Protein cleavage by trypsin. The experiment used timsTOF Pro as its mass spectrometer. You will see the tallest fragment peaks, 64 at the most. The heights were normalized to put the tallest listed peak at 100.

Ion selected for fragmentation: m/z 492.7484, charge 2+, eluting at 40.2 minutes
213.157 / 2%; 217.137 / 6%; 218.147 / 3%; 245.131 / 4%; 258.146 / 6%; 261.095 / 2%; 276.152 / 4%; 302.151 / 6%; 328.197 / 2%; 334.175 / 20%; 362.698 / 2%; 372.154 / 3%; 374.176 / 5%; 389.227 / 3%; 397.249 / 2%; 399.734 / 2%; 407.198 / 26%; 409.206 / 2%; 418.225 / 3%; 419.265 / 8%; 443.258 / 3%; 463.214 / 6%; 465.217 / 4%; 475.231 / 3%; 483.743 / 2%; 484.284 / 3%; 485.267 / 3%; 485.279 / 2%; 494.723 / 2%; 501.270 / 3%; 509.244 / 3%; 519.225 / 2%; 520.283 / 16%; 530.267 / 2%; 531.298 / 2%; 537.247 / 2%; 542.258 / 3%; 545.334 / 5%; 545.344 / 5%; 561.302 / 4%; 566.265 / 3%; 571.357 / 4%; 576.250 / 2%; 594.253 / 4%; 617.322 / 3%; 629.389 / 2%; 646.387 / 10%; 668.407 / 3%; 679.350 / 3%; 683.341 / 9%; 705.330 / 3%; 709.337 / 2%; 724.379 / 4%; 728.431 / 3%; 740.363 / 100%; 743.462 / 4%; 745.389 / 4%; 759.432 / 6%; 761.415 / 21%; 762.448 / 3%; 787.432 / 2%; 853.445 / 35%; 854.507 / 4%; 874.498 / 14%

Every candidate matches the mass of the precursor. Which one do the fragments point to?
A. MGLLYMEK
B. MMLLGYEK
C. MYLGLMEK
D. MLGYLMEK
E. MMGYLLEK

D, sequence MLGYLMEK. The b and y ion matches total 6 for A, 3 for B, 6 for C, 10 for D and 3 for E.

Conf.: 0.99
Identified fragments: 276.152 y2 +EK, 407.198 y3 +M, 520.283 y4 +L, 683.341 y5 +Y, 740.363 y6 +G, 853.445 y7 +L, 245.131 b2 +ML, 302.151 b3 +G, 465.217 b4 +Y, 709.337 b6 +LM, 258.146 y2-H2O, 418.225 y7-H2O 2+, 217.137 a2, 483.743 parent-H2O 2+, 334.175 int(LGY), 374.176 int(LME)